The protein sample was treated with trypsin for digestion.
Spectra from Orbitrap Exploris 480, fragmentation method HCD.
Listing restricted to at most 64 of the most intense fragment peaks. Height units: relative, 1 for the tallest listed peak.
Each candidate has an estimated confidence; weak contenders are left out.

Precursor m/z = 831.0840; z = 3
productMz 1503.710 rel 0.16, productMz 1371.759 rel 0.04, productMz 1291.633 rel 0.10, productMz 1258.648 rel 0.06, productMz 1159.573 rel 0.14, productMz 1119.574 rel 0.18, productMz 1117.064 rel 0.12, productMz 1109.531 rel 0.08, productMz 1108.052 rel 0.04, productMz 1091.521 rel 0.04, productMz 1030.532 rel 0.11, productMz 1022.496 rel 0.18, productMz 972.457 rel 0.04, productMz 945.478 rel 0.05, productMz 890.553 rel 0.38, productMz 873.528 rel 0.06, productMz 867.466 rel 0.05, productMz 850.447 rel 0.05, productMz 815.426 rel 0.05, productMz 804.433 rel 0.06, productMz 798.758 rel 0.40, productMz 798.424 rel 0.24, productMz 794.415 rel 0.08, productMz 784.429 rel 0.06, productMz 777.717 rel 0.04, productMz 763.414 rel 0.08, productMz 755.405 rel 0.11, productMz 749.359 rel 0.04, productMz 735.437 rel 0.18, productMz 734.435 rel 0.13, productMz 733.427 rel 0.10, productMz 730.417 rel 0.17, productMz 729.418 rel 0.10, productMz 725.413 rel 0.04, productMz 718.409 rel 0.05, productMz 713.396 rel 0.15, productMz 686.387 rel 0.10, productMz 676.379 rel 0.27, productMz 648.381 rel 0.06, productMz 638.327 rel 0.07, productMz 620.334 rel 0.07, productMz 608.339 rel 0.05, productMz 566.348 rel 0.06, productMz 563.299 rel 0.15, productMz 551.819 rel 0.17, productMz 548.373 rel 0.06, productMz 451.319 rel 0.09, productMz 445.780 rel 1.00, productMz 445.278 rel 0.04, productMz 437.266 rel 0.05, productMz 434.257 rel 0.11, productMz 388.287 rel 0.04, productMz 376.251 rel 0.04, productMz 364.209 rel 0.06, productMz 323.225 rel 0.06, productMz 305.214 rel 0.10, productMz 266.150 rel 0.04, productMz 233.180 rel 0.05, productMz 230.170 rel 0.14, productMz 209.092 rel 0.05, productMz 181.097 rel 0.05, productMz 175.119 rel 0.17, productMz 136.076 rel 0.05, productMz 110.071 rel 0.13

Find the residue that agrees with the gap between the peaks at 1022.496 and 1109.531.
That is a gap of 87.035, so it matches serine (S) (residue mass 87.032).

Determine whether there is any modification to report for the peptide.
Yes, it is modified: a TMTpro tag on the N-terminus, phosphorylation on S10 and a TMTpro tag on K15.

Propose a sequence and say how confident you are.
(tmtpro)-EELSSGDSLS(ph)PDPWK(tmtpro)R
Assignment confidence: probable, 95%
Could also be: none close

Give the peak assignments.
175.119 y1, 305.214 whole tag, 434.257 b1, 437.266 y4-NH3(2+), 445.780 y4(2+), 551.819 y6(2+), 563.299 b2, 676.379 b3, 686.387 y9-H3PO4(2+), 763.414 b4, 798.424 precursor-H3PO4(3+), 798.758 precursor-H3PO4(3+) 13C, 850.447 b5, 873.528 y4-NH3, 890.553 y4, 1022.496 b7, 1091.521 b8-H2O, 1109.531 b8, 1291.633 b10-H3PO4, 1371.759 y9-H3PO4, 1503.710 b12-H3PO4

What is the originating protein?
Afadin (AFDN, P55196), residues 1503 to 1518.

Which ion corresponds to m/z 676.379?
Ion: b3. m/z: 676.379. Corresponds to the first 3 residues (EEL), charge 1+.

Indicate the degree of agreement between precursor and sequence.
Calc. m/z 831.0836, error +0.5 ppm.

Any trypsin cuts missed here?
The peptide has 1, after K15.